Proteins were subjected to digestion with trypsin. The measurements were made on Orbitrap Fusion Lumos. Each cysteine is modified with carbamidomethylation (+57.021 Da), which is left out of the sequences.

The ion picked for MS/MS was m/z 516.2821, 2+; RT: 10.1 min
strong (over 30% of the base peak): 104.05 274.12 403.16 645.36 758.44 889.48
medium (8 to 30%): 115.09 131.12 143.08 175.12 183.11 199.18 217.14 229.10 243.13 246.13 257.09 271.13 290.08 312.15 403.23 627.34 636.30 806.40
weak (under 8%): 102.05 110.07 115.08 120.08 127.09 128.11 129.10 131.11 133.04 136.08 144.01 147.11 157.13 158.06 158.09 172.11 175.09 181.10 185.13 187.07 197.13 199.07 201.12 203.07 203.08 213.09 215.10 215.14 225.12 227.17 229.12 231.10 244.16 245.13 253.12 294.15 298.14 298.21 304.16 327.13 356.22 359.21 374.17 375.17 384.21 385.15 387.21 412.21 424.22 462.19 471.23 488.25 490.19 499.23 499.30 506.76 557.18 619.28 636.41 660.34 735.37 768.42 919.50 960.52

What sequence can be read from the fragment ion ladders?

Precursor: m/z 516.2821; charge: 2+; neutral mass: 1030.550 Da.

y fragments, read from the C-terminus, starting with one water and one proton (19.018):
y1 175.12: +156.10 = R
y2 304.16: +129.04 = E
y3 403.23: +99.07 = V
y5 645.36: +242.13 = a gap consistent with E + L/I, or K + N
y6 758.44: +113.08 = L/I
y7 889.48: +131.04 = M
y8 960.52: +71.04 = A
Taking the last y ion from MH+ leaves 71.04 = A

b ions: N-terminus first, starting mass one proton (1.007):
b2 143.08: +142.07 = a gap consistent with A + A
b3 274.12: +131.04 = M
b4 387.21: +113.09 = L/I

These singly charged ions give only part of the sequence: AAML<gap 242.13>VER. L = Leu or Ile.

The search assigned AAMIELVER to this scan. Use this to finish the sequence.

242.13: EL, 242.127 by calculation
Whole peptide: calculated 1030.548 Da, measured 1030.550.

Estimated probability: 99%
Annotation:
645.36	y5
758.44	y6
274.12	b3
889.48	y7
104.05	imm M
217.14	internal MI-CO
243.13	internal IE
175.12	y1
115.09	a2
403.23	y3
246.13	a3
143.08	b2
627.34	y5-H2O
229.12	internal VE
245.13	internal MI
201.12	internal VE-CO
304.16	y2
102.05	imm E
175.09	internal AM-CO
215.14	internal IE-CO
356.22	internal IEL
960.52	y8
374.17	internal MIE
387.21	b4
359.21	a4
203.08	internal AM
225.12	internal IE-H2O
158.09	y1-NH3